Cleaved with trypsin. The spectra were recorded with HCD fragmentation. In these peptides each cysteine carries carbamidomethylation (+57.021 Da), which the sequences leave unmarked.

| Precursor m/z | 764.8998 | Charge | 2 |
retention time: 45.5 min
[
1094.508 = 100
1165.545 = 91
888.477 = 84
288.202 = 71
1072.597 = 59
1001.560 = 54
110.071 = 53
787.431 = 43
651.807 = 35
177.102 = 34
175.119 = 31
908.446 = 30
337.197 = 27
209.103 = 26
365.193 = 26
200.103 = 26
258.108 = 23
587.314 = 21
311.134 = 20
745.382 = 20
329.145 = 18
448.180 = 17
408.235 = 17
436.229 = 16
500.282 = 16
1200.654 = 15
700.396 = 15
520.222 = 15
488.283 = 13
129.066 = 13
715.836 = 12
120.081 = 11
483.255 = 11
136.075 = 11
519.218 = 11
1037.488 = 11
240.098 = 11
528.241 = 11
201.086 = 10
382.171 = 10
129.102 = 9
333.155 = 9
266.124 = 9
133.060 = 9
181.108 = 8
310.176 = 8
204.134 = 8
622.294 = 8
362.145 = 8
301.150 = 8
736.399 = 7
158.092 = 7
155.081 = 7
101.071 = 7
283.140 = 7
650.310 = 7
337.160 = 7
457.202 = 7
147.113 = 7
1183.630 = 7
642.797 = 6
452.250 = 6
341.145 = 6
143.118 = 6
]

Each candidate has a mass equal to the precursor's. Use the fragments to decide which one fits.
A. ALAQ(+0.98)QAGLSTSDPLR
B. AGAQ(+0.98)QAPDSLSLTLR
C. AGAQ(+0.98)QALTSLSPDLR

C, AGAQ(+0.98)QALTSLSPDLR. The matched b and y ions number 5 for A, 10 for B and 15 for C.

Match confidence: very high
Peak identities: 888.477 y8, 288.202 y2, 1072.597 y10, 1001.560 y9, 787.431 y7, 175.119 y1, 200.103 b3, 258.108 Q(+0.98)Q internal, 587.314 y5, 311.134 b4-H2O, 329.145 b4, 436.229 y8-NH3++, 500.282 y4, 1200.654 y11, 700.396 y6, 129.066 b2, 483.255 y4-NH3, 528.241 b6, 201.086 AQ(+0.98) internal, 301.150 a4, 158.092 y1-NH3, 101.071 a2, 457.202 b5, 1183.630 y11-NH3